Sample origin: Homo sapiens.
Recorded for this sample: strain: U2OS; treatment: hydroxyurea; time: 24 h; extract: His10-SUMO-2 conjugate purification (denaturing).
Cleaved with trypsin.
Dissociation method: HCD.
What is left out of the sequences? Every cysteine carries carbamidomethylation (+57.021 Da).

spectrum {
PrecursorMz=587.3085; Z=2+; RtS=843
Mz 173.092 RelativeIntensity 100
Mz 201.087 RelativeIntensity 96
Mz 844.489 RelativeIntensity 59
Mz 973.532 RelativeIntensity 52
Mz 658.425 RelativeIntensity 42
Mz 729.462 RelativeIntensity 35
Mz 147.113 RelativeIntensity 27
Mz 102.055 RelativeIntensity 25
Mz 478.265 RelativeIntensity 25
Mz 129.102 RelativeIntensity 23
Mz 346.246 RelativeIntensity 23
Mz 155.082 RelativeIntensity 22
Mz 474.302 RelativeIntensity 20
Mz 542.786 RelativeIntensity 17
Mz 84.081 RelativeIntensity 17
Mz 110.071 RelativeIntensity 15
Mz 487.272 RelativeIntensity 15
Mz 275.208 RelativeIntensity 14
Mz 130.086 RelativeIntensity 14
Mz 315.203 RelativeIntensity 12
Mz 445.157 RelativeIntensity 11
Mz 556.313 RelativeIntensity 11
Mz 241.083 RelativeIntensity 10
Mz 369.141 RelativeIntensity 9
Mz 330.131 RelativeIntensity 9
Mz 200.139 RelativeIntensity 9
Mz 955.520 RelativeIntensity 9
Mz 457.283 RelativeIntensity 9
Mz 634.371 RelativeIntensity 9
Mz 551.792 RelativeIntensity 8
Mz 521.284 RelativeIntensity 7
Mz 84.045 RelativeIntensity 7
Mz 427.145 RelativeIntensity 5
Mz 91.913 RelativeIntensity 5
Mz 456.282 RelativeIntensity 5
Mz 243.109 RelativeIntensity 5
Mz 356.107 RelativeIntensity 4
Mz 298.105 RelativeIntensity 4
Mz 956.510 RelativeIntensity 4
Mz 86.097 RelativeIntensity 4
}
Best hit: AEEDAALQAKK 99%
Calculated mass: 1172.6037 Da; Precursor error: -1.1 ppm; Intensity explained: 84%; Measured neutral mass: 1172.602 Da; Order not shown by the fragments: A6-L7
Fragment ions: [(84.045, "imm(E-H2O)"), (84.081, "imm(K-NH3)"), (86.097, "imm(L/I)"), (102.055, "imm(E)"), (129.102, "y1-H2O"), (130.086, "y1-NH3"), (147.113, "y1"), (173.092, "a2"), (200.139, "internal AK"), (201.087, "b2"), (275.208, "y2"), (330.131, "b3"), (346.246, "y3"), (427.145, "b4-H2O"), (445.157, "b4"), (474.302, "y4"), (478.265, "y9-H2O²⁺"), (487.272, "y9²⁺"), (542.786, "y10-H2O²⁺"), (551.792, "y10²⁺"), (658.425, "y6"), (729.462, "y7"), (844.489, "y8"), (955.520, "y9-H2O"), (956.510, "y9-NH3"), (973.532, "y9")]